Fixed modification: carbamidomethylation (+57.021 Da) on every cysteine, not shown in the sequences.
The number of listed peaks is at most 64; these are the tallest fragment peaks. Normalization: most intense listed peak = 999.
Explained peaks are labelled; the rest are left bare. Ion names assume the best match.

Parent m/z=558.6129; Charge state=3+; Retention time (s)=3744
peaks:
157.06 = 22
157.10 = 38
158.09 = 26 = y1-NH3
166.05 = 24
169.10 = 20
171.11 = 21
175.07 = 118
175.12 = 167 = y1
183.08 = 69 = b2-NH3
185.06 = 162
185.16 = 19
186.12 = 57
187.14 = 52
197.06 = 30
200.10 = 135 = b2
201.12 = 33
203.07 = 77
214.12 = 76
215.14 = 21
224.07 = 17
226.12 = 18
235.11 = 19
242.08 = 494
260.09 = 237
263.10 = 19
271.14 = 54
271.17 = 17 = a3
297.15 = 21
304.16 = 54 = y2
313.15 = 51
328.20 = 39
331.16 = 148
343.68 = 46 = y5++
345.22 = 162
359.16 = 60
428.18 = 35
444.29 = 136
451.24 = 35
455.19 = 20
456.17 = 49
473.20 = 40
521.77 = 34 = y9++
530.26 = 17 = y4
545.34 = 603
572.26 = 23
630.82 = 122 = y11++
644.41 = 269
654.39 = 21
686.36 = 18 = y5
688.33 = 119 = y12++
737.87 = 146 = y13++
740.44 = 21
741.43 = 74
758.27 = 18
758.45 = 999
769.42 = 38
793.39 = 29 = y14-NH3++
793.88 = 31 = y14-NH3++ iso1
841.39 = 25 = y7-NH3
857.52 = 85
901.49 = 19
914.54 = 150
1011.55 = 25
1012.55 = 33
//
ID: AQVDFAALGDRPEER [confident]
PTMs: none | Matched intensity: 18% | Bond coverage: 8 of 14 | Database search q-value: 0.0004 | Source protein: Dihydrolipoyllysine-residue succinyltransferase component of 2-oxoglutarate dehydrogenase complex (sucB, Q1LLP8) | Position in protein: 178-192 | Species: Cupriavidus metallidurans | Precursor neutral mass: 1672.817 Da | Cleavage: one end was not made by the enzyme

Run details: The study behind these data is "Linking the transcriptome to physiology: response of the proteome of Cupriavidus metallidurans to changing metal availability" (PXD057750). Species of origin: Cupriavidus metallidurans CH34. Sample details: medium: Tris-buffered mineral salt medium with sodium gluconate. Enzymatic digestion was performed using trypsin. The instrument in this experiment was Orbitrap Exploris 480; ions were fragmented by HCD.